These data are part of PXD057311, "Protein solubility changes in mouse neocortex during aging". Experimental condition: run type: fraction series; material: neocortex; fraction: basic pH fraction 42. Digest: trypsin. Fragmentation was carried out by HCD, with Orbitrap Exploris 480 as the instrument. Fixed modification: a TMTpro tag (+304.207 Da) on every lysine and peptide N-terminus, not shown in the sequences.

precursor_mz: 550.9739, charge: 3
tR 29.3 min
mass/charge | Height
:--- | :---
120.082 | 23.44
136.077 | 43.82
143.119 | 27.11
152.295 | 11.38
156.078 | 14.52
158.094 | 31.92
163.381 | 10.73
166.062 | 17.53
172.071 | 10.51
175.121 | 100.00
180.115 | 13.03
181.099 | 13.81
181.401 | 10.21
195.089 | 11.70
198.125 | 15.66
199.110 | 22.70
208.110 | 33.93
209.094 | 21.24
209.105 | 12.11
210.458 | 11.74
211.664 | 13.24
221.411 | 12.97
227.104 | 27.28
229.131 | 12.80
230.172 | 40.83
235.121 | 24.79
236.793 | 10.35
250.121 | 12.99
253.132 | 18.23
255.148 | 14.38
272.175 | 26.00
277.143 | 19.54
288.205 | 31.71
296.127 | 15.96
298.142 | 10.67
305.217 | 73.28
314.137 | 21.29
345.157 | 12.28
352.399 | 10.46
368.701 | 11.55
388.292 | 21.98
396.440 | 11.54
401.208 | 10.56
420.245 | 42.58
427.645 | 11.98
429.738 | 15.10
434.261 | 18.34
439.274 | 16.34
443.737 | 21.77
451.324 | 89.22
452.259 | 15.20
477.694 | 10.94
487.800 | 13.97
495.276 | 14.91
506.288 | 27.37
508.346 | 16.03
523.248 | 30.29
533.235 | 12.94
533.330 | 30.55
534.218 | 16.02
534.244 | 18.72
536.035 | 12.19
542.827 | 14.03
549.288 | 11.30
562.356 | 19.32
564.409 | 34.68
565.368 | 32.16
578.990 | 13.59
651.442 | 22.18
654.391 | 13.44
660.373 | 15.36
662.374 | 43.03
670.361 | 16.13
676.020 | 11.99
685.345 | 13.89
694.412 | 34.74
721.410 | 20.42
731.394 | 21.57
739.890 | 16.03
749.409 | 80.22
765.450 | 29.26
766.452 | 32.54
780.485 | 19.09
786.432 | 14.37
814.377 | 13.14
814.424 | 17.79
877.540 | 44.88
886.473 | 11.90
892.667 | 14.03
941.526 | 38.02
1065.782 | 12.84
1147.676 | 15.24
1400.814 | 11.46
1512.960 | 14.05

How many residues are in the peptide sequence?
9 amino acid residues.

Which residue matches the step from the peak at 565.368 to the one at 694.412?
The spacing comes out at 129.044. That corresponds to glutamate (E), residue mass 129.043.

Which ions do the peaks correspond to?
* 451.324 = y1
* 565.368 = y2
* 694.412 = y3
* 765.450 = y4
* 495.276 = y6^2
* 420.245 = b1
* 533.330 = b2
* 662.374 = b3
* 749.409 = b4
* 886.473 = b5
* 443.737 = b5^2
* 731.394 = b4-H2O
* 721.410 = a4
* 305.217 = intact tag

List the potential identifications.
DIESHAENK
Estimated probability: 0.99

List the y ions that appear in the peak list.
y1, y2, y3, y4 and y6.

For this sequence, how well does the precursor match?
That is an error of +7.8 ppm, since the calculated m/z is 550.9696.

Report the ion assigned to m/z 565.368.
The peak at m/z 565.368 is the ion y2, which here means the last 2 residues (NK), charge 1+.

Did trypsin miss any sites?
The peptide contains none.